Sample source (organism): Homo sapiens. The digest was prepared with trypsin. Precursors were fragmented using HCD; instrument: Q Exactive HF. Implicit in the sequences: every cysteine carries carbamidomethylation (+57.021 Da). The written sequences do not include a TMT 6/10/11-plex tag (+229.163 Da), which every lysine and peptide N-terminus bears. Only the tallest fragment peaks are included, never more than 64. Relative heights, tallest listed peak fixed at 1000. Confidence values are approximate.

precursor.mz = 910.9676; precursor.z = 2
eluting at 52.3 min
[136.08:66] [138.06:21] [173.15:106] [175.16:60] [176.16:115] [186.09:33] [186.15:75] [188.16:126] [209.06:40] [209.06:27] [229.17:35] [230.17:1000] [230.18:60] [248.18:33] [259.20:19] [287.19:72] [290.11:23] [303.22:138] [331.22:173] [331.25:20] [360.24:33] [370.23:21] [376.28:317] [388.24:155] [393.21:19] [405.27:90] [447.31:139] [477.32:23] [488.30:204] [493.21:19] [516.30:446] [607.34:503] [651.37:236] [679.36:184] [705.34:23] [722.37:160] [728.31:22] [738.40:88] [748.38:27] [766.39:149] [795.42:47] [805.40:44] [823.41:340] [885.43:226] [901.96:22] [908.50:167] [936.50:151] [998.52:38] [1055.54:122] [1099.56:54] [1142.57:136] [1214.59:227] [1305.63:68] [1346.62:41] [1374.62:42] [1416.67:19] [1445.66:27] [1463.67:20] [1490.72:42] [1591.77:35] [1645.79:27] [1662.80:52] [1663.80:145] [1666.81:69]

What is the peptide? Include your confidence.
TGQYSGIYDCAK
Estimated probability: 99%

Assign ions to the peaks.
136.08 -> imm. Y, 186.09 -> GQ internal, 230.17 -> cleaved tag, 303.22 -> a1, 331.22 -> b1, 360.24 -> a2, 370.23 -> b2-H2O, 376.28 -> y1, 388.24 -> b2, 447.31 -> y2, 488.30 -> a3, 516.30 -> b3, 607.34 -> y3, 651.37 -> a4, 679.36 -> b4, 705.34 -> y4-NH3, 722.37 -> y4, 738.40 -> a5, 748.38 -> b5-H2O, 766.39 -> b5, 795.42 -> a6, 805.40 -> b6-H2O, 823.41 -> b6, 885.43 -> y5, 901.96 -> p-H2O 2+, 908.50 -> a7, 936.50 -> b7, 998.52 -> y6, 1055.54 -> y7, 1099.56 -> b8, 1142.57 -> y8, 1214.59 -> b9, 1305.63 -> y9, 1346.62 -> a10, 1374.62 -> b10, 1416.67 -> y10-NH3, 1445.66 -> b11, 1490.72 -> y11

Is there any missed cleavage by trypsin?
No missed cleavages.

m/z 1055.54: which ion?
The m/z 1055.54 peak is y7, meaning the last 7 residues (GIYDCAK), charge 1+.

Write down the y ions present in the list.
y1, y2, y3, y4, y5, y6, y7, y8, y9 and y11.

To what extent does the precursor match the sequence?
Against the calculated m/z of 910.9663, the error is +1.4 ppm.